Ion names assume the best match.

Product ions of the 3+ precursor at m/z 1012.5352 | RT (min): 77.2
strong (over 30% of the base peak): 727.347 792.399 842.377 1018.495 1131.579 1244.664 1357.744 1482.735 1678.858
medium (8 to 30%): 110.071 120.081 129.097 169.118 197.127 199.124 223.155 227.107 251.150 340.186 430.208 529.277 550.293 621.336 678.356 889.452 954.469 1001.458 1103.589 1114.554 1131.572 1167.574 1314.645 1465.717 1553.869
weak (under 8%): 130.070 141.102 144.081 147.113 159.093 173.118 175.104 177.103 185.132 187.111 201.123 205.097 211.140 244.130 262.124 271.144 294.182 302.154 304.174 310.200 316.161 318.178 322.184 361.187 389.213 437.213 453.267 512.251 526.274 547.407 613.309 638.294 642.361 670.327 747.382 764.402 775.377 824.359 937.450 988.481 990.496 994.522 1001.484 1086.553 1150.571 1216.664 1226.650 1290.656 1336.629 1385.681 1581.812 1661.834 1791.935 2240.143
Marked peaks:
y1 +K 147.113
y3 +GN 318.178
y4 +A 389.213
y5 +H 526.274
y6 +S 613.309
y7 +G 670.327
y8 +G 727.347
y10 +IN 954.469
y12 +NV 1167.574
y13 +F 1314.645
y14 +A 1385.681
y15 +P 1482.735
y16 +V 1581.812
y17 +P 1678.858
y18 +L 1791.935
b2 +HI 251.150
b3 +A 322.184
b4 +D 437.213
b5 +L 550.293
b6 +A 621.336
b7 +G 678.356
b8 +N 792.399
b9 +P 889.452
b10 +E 1018.495
b11 +L 1131.579
b12 +I 1244.664
b13 +L 1357.744
b15 +PV 1553.869
y2-NH3 244.130
y9-NH3 824.359
y10-NH3 937.450
y12-NH3 1150.571
y15-NH3 1465.717
y17-NH3 1661.834
b3-H2O 304.174
b8-NH3 775.377
b10-NH3 1001.458
b11-NH3 1114.554
b12-H2O 1226.650
a2 223.155
a8 764.402
a10 990.496
a11 1103.589
a12 1216.664
int. PV 197.127
int. PVP 294.182
int. PEL 340.186
int. FNV 361.187
int. PAFN 430.208
int. PELI 453.267
int. PAFNV 529.277
int. PAFNVI 642.361
imm. H 110.071
imm. F 120.081
Candidate: HIADLAGNPELILPVPAFNVINGGSHAGNK
Conf.: almost certain, 99%
Modified residues: none | Calculated mass: 3034.5989 Da | Precursor mass error: -5.0 ppm | Intensity explained: 79% | Measured neutral mass: 3034.584 Da | Stretches of unproven order: H1-I2, N19-V20, I21-N22, G28-N29

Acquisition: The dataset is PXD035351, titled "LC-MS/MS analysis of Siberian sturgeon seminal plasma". The sample analysed here came from Acipenser baerii. The sample: material: seminal plasma; treatment: LH-RH injection. The peptides result from digestion with trypsin. Spectra were acquired on Orbitrap Exploris 480.